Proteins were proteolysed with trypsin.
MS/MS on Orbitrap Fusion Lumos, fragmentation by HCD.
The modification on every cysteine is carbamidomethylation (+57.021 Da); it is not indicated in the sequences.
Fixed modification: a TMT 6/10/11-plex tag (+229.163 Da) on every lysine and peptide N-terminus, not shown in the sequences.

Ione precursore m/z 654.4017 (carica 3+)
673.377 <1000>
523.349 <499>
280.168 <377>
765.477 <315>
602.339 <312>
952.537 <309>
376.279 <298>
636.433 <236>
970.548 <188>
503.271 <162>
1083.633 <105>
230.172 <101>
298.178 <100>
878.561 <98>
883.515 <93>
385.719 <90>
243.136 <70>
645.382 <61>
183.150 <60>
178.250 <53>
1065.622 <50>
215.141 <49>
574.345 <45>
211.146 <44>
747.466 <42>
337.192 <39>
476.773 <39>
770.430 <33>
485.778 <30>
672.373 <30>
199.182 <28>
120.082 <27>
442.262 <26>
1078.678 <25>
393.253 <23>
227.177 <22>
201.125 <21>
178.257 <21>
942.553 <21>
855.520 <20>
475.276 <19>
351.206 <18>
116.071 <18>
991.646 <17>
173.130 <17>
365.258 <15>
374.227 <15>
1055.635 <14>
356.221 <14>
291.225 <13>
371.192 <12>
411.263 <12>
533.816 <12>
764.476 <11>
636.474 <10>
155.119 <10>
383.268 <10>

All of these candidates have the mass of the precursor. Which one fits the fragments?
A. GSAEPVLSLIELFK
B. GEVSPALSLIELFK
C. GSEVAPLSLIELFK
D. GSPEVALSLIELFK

Option C. Matched b and y ions per candidate: 12 for A, 12 for B, 15 for C and 12 for D.

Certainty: high
Explained peaks: 376.279 y1 +K, 523.349 y2 +F, 636.433 y3 +L, 765.477 y4 +E, 878.561 y5 +I, 991.646 y6 +L, 1078.678 y7 +S, 374.227 b2 +GS, 503.271 b3 +E, 602.339 b4 +V, 673.377 b5 +A, 770.430 b6 +P, 883.515 b7 +L, 970.548 b8 +S, 1083.633 b9 +L, 747.466 y4-H2O, 952.537 b8-H2O, 1065.622 b9-H2O, 475.276 a3, 574.345 a4, 645.382 a5, 855.520 a7, 942.553 a8, 1055.635 a9, 173.130 int LS-CO, 183.150 int PL-CO, 199.182 int LI-CO, 201.125 int LS, 211.146 int PL, 215.141 int IE-CO, 227.177 int LI, 243.136 int IE, 280.168 int PLS-H2O, 298.178 int PLS, 356.221 int LIE, 411.263 int PLSL, 120.082 F immonium, 230.172 cleaved tag